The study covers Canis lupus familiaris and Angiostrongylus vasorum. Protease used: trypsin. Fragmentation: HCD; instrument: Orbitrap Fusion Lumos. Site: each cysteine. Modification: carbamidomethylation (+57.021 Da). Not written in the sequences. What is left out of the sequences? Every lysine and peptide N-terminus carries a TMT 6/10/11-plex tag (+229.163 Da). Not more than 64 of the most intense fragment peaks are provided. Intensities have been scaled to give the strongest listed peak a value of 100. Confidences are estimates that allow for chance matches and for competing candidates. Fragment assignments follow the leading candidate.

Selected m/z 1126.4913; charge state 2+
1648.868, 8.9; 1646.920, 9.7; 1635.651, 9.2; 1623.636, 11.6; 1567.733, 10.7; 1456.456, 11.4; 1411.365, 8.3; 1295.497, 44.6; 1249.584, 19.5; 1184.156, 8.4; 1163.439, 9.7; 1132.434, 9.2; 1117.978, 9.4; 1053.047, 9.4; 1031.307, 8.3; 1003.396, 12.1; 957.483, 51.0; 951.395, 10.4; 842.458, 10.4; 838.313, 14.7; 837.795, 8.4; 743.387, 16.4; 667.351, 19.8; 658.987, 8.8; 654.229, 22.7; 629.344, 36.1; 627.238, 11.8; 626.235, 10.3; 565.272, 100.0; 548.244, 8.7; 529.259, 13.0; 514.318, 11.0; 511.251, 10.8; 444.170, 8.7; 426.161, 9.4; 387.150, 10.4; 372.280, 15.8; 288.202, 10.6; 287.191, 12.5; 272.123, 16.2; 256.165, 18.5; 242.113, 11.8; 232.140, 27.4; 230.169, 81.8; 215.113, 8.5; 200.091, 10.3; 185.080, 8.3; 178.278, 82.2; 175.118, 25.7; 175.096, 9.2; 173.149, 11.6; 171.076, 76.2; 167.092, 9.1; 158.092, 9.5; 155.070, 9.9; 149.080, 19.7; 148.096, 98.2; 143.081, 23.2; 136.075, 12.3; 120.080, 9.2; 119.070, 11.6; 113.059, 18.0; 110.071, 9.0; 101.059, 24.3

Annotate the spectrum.
175.12 y1 +R, 232.14 y2 +G, 565.27 y5 +GFE, 1003.40 y8 +CYD, 1132.43 y9 +E, 1295.50 y10 +Y, 1623.64 y13 +NVD, 287.19 b1 +G, 514.32 b3 +LN, 629.34 b4 +D, 743.39 b5 +N, 842.46 b6 +V, 957.48 b7 +D, 1249.58 b9 +YE, 158.09 y1-NH3, 215.11 y2-NH3, 548.24 y5-NH3, 372.28 a2, 1117.98 p-NH3²⁺, 444.17 internal DNVD, 120.08 imm(F), 136.08 imm(Y), 230.17 tag ion

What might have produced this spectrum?
1. GLNDNVDYECYDGFEGR (confidence 0.99)

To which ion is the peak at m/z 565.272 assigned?
The ion at m/z 565.272 is y5, corresponding to the last 5 residues (GFEGR), charge 1+.

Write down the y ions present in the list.
y1, y2, y5, y8, y9, y10 and y13.

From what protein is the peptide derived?
Complement factor H (CFH, A0A8C0S2A6, Canis lupus), residues 524 to 540.

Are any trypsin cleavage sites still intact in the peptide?
Zero.